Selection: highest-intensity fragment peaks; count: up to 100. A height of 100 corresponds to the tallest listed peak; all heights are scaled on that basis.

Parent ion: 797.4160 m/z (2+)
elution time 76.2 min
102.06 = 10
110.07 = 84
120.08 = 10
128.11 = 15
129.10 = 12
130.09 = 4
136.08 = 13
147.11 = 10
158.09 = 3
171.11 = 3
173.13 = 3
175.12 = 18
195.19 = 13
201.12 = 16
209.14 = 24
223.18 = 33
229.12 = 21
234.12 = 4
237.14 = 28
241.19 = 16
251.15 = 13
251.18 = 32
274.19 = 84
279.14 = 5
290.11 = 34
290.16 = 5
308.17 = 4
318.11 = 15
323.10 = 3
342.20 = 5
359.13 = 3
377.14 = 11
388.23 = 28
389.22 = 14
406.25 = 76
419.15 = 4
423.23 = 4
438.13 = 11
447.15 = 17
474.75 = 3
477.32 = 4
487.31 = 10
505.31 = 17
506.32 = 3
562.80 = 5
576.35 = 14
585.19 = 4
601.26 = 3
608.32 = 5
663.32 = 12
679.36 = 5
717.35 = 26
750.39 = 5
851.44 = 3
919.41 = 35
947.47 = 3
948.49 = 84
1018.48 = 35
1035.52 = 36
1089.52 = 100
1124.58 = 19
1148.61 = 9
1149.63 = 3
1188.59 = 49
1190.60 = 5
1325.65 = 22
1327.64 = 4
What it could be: {"(ac)-LLHVAVSDVNDDVR": "medium, 70%"}
Observed mass: 1592.817 Da
Matched peaks: 110.07 immonium H, 128.11 a1, 158.09 y1-NH3, 171.11 internal VA, 175.12 y1, 209.14 internal HV-CO, 237.14 internal HV, 241.19 a2, 251.15 internal LH, 251.18 b2-H2O, 274.19 y2, 308.17 internal HVA, 388.23 b3-H2O, 389.22 y3, 406.25 b3, 487.31 b4-H2O, 505.31 b4, 576.35 b5, 601.26 y5-NH3, 663.32 y12++, 717.35 y6, 919.41 y8, 1018.48 y9, 1089.52 y10, 1188.59 y11, 1325.65 y12

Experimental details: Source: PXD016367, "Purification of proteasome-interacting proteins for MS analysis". Organism(s): Homo sapiens. Sample details: strain: HCT116; material: cells; genotype: PSMD6-EGFP-3xFLAG knock-in (homozygous); treatment: formaldehyde cross-linking 0.2%; extract: anti-FLAG pull-down, FLAG peptide elution. The digesting enzyme was trypsin. Instrument: Q Exactive, HCD.